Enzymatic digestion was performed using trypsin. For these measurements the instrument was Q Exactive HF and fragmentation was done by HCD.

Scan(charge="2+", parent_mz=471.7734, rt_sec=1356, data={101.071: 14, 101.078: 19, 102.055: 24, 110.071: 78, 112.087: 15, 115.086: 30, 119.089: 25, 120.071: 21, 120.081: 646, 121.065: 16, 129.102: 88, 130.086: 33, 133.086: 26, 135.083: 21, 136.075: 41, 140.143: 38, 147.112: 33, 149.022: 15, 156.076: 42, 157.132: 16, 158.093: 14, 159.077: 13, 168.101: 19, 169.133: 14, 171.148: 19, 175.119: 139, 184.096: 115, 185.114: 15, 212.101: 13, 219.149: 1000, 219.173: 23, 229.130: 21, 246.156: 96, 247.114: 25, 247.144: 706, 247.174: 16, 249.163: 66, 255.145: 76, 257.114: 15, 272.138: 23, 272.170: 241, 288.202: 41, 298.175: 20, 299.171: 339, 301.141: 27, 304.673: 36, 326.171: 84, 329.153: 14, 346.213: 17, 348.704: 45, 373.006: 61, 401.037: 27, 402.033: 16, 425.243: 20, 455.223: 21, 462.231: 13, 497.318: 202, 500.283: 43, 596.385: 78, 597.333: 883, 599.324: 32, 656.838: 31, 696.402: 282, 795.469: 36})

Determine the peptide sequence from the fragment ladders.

Precursor m/z = 471.7734, charge = 2+, neutral mass = 941.532 Da.

y ladder, read from the C-terminal end, beginning with water plus a proton (19.018):
y1 175.119: +156.101 = R
y2 272.170: +97.051 = P
y? 500.283: +228.113 = a gap consistent with D + L/I, or E + V, or M + P
y? 597.333: +97.050 = P
y? 696.402: +99.069 = V
y? 795.469: +99.067 = V
MH+ - last y ion: 147.07 = F

Reading the b ions from the N-terminus, with a proton (1.007) as the start:
b2 247.144: +246.137 = a gap consistent with F + V
b3 346.213: +99.069 = V

Reading, N- to C-terminus: FVVP[228.113 Da]PR (unresolved stretches are given as masses).

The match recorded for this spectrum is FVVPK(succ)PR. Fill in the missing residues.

The gap of 228.113 is K(succ), calculated 228.111.
The peptide's calculated mass is 941.533 Da.

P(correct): 0.99
Annotated peaks:
112.087,imm R-NH3
120.081,imm F
158.093,y1-NH3
175.119,y1
219.149,a2
229.130,b2-H2O
247.144,b2
255.145,y2-NH3
272.170,y2
298.175,internal-PK(succ)-CO
299.171,y4++
326.171,internal-PK(succ)
346.213,b3
348.704,y5++
500.283,y3
597.333,y4
696.402,y5
795.469,y6